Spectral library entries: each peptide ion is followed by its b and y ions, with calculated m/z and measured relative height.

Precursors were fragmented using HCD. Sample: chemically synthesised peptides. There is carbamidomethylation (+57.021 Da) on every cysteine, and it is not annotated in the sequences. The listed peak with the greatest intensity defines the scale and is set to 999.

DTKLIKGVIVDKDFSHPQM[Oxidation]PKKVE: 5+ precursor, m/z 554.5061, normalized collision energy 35
148.060 999 y1
173.092 42 b3^2
217.082 261 b2
247.129 303 y2
300.689 50 y5^2
324.844 44 y8^3
345.177 187 b3
350.224 23 b6^2
370.531 74 y9^3
374.207 22 y6^2
375.224 200 y3
378.734 59 b7^2
399.541 28 y10^3
428.269 100 b8^2
437.606 15 b12^3
438.236 26 y7^2
448.564 122 y11^3
458.261 482 b4
475.949 41 b13^3
484.811 35 b9^2
486.763 909 y8^2
486.906 44 y12^3
503.319 24 y4
529.605 156 y13^3
555.292 614 y9^2
567.947 194 y14^3
571.345 240 b5
591.858 46 b11^2
598.808 134 y10^2
599.668 55 b16^3
600.372 169 y5
600.970 275 y15^3
638.664 228 y16^3
672.342 130 y11^2
690.694 141 y18^3
713.419 39 b13^2
729.856 136 y12^2
733.393 90 y19^3
747.407 65 y6
756.461 38 b7
793.903 65 y13^2
851.417 91 y14^2
855.530 59 b8
900.951 45 y15^2
972.518 81 y8

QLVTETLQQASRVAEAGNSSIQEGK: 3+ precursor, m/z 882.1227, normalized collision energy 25
147.113 30 y1
204.134 51 y2
242.150 220 b2
333.177 54 y3
341.218 169 b3
661.352 116 y6
672.356 33 b6
678.367 93 b12^2
723.371 48 y14^2
727.902 43 b13^2
748.384 39 y7
763.420 105 b14^2
766.887 100 y15^2
802.405 166 y16^2
827.942 133 b15^2
862.427 92 y8
863.460 123 b16^2
866.435 190 y17^2
919.448 317 y9
930.464 290 y18^2
987.006 208 y19^2
990.485 228 y10
1037.530 446 y20^2
1102.051 262 y21^2
1119.528 203 y11
1152.575 999 y22^2
1190.565 117 y12
1202.109 892 y23^2

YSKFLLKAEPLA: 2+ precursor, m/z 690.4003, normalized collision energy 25
203.139 84 y2
251.103 87 b2
300.192 999 y3
379.198 248 b3
429.234 79 y4
476.287 18 b8^2
500.271 38 y5
526.266 279 b4
540.808 70 b9^2
565.353 609 y10^2
589.334 306 b10^2
608.869 237 y11^2
628.366 322 y6
639.350 254 b5
645.876 931 b11^2
741.451 358 y7
752.434 244 b6
854.535 332 y8
880.529 76 b7
951.566 83 b8
1001.603 470 y9
1080.609 522 b9
1129.698 57 y10
1177.662 7 b10
1216.730 10 y11

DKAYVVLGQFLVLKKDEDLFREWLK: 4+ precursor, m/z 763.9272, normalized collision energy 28
147.113 389 y1
244.129 562 b2
315.166 532 b3
478.230 263 b4
496.290 202 y7^2
553.803 81 y8^2
573.986 64 y13^3
577.298 307 b5
618.325 165 y9^2
644.703 93 y15^3
676.366 325 b6
693.726 153 y16^3
731.420 133 y5
736.412 135 y17^3
739.886 215 y11^2
755.419 902 y18^3
789.451 227 b7
793.114 602 y19^3
803.933 217 y12^2
826.137 846 y20^3
826.797 466 b21^3
859.160 758 y21^3
860.475 329 y13^2
910.009 493 y14^2
913.514 999 y22^3
937.193 887 y23^3
966.551 314 y15^2
974.051 128 b17^2
974.531 193 b9
1031.565 207 b18^2
1040.085 135 y16^2
1132.625 338 y18^2
1189.168 303 y19^2
1238.702 251 y20^2

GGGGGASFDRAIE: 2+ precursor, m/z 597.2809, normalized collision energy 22
115.050 17 b2
148.060 387 y1
172.072 45 b3
229.093 127 b4
261.145 237 y2
286.115 165 b5
332.182 34 y3
357.152 409 b6
375.693 1 y6^2
419.209 8 y7^2
431.694 31 b10^2
444.184 98 b7
454.727 12 y8^2
467.212 575 b11^2
483.238 22 y9^2
511.749 65 y10^2
523.754 999 b12^2
540.259 132 y11^2
568.770 37 y12^2
591.252 32 b8
603.310 172 y5
706.279 22 b9
750.378 194 y6
837.410 448 y7
862.380 42 b10
908.447 104 y8
933.417 279 b11
965.469 90 y9
1022.490 21 y10
1046.501 159 b12
1079.512 7 y11